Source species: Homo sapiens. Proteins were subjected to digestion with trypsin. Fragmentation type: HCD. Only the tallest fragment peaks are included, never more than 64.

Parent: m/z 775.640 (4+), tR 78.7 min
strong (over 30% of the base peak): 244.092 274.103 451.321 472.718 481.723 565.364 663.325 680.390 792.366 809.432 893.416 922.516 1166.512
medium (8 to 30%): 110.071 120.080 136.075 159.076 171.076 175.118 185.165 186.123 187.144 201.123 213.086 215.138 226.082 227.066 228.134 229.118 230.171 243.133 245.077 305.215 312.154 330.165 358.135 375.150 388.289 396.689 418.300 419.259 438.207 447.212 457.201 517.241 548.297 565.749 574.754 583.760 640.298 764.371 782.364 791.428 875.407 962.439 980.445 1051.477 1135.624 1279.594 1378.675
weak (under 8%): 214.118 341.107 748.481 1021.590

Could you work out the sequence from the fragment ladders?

The precursor appears at m/z 775.640 with charge 4+; its neutral mass is 3098.531 Da.

y series from the C-terminal end, starting value H2O + H+ (19.018):
y1 451.321: +432.303 = K(+304.21)
y2 565.364: +114.043 = N
y3 680.390: +115.026 = D
y4 809.432: +129.042 = E
y5 922.516: +113.084 = L/I
y6 1021.590: +99.074 = V
y7 1135.624: +114.034 = N
MH+ - last y ion: 1963.91 = a gap that this step does not resolve

b fragments, read from the N-terminus, starting with one proton (1.007):
b1 419.259: +418.252 = N with the terminal +304.21
b2 548.297: +129.038 = E
b3 663.325: +115.028 = D
b4 792.366: +129.041 = E
b5 893.416: +101.050 = T
b6 980.445: +87.029 = S
b7 1051.477: +71.032 = A
b8 1166.512: +115.035 = D
b9 1279.594: +113.082 = L/I
b10 1378.675: +99.081 = V

Given the precursor mass, the b ion at 1378.675 and the y ion at 1135.624 break bonds that are 586.25 apart: a gap that this step does not resolve

These steps get as far as (tmtpro)-NEDETSADLV{586.25}NVLEDNK(tmtpro), leaving the gaps open. L = Leu or Ile.

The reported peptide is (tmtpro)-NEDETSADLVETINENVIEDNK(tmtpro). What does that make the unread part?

- ETINE: calculated 586.260, observed 586.25
Peptide mass: 3098.539 Da (calculated).

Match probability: 99%
Ions assigned: int(SA) (159.08), int(NV-CO) (186.12), int(TI-CO) (187.14), int(DL-CO) (201.12), int(NV) (214.12), int(TI) (215.14), int(NE-H2O) (226.08), int(ED-H2O) (227.07), int(IN) (228.13), int(DL) (229.12), int(IE) (243.13), int(NE) (244.09), int(ED) (245.08), int(SAD) (274.10), cleaved tag (305.22), int(VET-H2O) (312.15), int(VET) (330.17), int(NEN) (358.14), int(TSAD) (375.15), b1 (419.26), y1 (451.32), int(NENV) (457.20), b2 (548.30), y2 (565.36), b3 (663.33), y3 (680.39), a4 (764.37), y4-H2O (791.43), b4 (792.37), y4 (809.43), b5-H2O (875.41), b5 (893.42), y5 (922.52), b6-H2O (962.44), b6 (980.45), y6 (1021.59), b7 (1051.48), y7 (1135.62), b8 (1166.51), b9 (1279.59), b10 (1378.68)